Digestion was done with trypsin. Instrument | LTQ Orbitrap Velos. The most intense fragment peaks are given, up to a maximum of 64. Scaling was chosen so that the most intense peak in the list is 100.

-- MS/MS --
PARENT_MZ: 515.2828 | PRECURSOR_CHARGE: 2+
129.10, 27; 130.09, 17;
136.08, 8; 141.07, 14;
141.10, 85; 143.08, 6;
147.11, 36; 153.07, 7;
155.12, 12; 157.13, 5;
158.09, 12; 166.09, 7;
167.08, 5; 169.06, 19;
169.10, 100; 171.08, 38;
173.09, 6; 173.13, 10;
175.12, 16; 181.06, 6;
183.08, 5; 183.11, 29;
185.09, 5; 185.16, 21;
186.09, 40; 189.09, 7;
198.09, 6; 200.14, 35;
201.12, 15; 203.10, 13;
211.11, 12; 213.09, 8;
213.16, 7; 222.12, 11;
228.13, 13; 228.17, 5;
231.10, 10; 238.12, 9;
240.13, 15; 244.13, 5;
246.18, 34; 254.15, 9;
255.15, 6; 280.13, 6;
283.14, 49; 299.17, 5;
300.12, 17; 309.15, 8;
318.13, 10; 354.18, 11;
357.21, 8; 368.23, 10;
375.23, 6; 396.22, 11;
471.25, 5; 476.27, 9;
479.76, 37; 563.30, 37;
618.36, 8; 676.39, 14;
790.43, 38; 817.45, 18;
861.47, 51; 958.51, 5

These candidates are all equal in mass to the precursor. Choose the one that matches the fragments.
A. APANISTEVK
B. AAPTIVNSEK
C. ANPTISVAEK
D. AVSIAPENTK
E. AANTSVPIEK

Candidate A, APANISTEVK.

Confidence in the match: 0.99
What each peak is: b2 = 169.10; a2 = 141.10; y8 = 861.47; int(PAN) = 283.14; int(AN) = 186.09; int(ST-18) = 171.08; y7 = 790.43; y5 = 563.30; y9^2+ = 479.76; y1 = 147.11; int(NI-28) = 200.14; y2 = 246.18; int(IS-18) = 183.11; y1-18 = 129.10; int(STE-18) = 300.12; y1-17 = 130.09; b3 = 240.13; int(IS) = 201.12; y6 = 676.39; int(NI) = 228.13; int(TE-28) = 203.10; int(AN-28) = 158.09; b3-18 = 222.12; b4 = 354.18; int(PANI) = 396.22; int(IS-28) = 173.13; int(TE) = 231.10; int(STE) = 318.13; y4 = 476.27; y3-18 = 357.21; int(TE-18) = 213.09; int(ST) = 189.09; y3 = 375.23; int(ANI) = 299.17; y9 = 958.51; y9-17^2+ = 471.25; y2-18 = 228.17